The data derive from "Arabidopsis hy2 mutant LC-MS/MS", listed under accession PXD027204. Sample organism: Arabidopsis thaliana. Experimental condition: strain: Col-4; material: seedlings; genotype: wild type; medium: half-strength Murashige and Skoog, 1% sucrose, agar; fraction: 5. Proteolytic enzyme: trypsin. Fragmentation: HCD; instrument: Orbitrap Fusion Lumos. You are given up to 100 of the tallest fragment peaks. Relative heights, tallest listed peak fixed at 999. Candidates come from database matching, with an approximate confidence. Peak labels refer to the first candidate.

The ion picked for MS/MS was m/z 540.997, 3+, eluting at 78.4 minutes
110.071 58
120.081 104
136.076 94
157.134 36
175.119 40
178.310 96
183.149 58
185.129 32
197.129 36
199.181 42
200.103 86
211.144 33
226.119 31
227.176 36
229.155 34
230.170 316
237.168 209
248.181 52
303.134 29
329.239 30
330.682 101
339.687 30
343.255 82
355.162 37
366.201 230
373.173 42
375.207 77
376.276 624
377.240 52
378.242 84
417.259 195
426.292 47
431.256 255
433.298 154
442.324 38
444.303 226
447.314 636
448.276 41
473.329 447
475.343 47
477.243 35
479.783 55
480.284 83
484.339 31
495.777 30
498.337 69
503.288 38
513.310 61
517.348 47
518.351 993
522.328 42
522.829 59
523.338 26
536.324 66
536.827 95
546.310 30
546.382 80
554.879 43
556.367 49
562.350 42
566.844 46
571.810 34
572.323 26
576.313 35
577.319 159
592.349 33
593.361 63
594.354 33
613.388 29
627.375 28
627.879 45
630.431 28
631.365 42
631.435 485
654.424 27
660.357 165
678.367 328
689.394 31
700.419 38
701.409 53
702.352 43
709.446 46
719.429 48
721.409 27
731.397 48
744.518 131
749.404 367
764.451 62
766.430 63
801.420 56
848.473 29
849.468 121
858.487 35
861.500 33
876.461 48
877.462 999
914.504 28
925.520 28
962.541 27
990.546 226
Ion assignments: y1 +K[TMT6plex] at 376.276; y2 +A at 447.314; y3 +A at 518.351; y4 +I at 631.435; y5 +I at 744.518; y8^2+ +TAQ at 522.829; b2 +[TMT6plex]-AF at 448.276; b3 +E at 577.319; b4 +T at 678.367; b5 +A at 749.404; b6 +Q at 877.462; b7 +I at 990.546; b4-H2O at 660.357; b5-H2O at 731.397; a5 at 721.409; a6 at 849.468; internal-IA-CO at 157.134; internal-IA at 185.129; internal-II-CO at 199.181; internal-AQ at 200.103; internal-II at 227.176; F immonium at 120.081; tag ion at 230.170
Peptide: [TMT6plex]-AFETAQIIAAK[TMT6plex] (confidence 0.99)
Modified residues: a TMT 6/10/11-plex tag on the N-terminus and a TMT 6/10/11-plex tag on K11; Protein match: Phosphoglycerate mutase-like protein 4 (At3g50520, Q9SCS3); Position in protein: 72-82; Taxon: Arabidopsis thaliana; Neutral mass: 1619.969 Da; Residues the ladder does not order: A1-F2